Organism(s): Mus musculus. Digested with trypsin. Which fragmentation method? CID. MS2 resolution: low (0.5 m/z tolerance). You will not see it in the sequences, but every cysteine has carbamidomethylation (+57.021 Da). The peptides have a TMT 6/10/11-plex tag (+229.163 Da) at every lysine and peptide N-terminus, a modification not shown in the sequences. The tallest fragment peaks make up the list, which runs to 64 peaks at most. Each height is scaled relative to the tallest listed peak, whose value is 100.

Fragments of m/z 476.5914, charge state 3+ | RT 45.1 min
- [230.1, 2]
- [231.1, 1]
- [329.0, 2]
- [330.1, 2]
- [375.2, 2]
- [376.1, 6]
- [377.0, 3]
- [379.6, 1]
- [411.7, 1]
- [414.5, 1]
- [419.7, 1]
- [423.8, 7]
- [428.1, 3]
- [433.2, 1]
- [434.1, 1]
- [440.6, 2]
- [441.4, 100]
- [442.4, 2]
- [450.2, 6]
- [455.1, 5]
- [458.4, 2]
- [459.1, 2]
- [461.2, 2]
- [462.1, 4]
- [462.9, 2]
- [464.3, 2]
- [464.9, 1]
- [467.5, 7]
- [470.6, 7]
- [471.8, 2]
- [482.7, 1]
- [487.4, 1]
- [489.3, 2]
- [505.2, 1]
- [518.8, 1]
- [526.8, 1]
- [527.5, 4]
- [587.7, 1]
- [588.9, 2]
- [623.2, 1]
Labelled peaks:
y1: 376.1
b6^2+: 462.1
b2: 464.3
precursor-H2O^3+: 470.6
Plausible peptides:
* FSAVCEEK	fairly high
Modified residues: only the fixed ones
Calculated monoisotopic mass: 1426.7532 Da
Explained intensity: 10%
Bond coverage: 3 of 7
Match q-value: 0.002
Protein match: WASH complex subunit 3 (Washc3, Q9CR27)
Residues: 44-51